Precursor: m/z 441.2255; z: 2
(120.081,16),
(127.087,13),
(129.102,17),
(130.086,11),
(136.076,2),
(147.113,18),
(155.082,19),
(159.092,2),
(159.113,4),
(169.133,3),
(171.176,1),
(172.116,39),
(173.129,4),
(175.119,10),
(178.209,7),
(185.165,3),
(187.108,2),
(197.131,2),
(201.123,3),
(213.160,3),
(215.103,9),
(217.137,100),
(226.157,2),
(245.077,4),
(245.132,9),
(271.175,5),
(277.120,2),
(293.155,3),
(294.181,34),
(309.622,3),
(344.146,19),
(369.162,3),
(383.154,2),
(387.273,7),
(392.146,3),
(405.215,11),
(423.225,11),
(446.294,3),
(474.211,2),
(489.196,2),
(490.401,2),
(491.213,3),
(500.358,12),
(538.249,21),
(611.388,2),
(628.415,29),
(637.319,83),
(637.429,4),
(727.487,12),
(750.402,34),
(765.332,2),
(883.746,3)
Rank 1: MIVDEFK
Estimated probability: 99%
Other contenders: -
Theoretical neutral mass: 880.4364 Da
Share of listed intensity explained: 66%
Precursor neutral mass: 880.436 Da
Order not shown by the fragments: none
What each peak is: 147.11 [y1+] | 294.18 [y2+] | 423.23 [y3+] | 538.25 [y4+] | 637.32 [y5+] | 750.40 [y6+] | 245.13 [b2+] | 129.10 [y1-H2O+] | 130.09 [y1-NH3+] | 405.22 [y3-H2O+] | 217.14 [a2+] | 185.17 [IV-CO internal] | 187.11 [VD-CO internal] | 213.16 [IV internal] | 215.10 [VD internal] | 245.08 [DE internal] | 277.12 [EF internal] | 344.15 [VDE internal] | 392.15 [DEF internal] | 491.21 [VDEF internal] | 120.08 [F immonium]

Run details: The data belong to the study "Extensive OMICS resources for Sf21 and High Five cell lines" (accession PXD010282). Species in the dataset: Spodoptera frugiperda and Trichoplusia ni. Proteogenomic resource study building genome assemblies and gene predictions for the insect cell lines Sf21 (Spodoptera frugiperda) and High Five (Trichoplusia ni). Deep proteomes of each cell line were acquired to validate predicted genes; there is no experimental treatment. Cleavage enzyme: trypsin. Where isotope peaks gave a fragment's charge, it was converted to its singly charged m/z.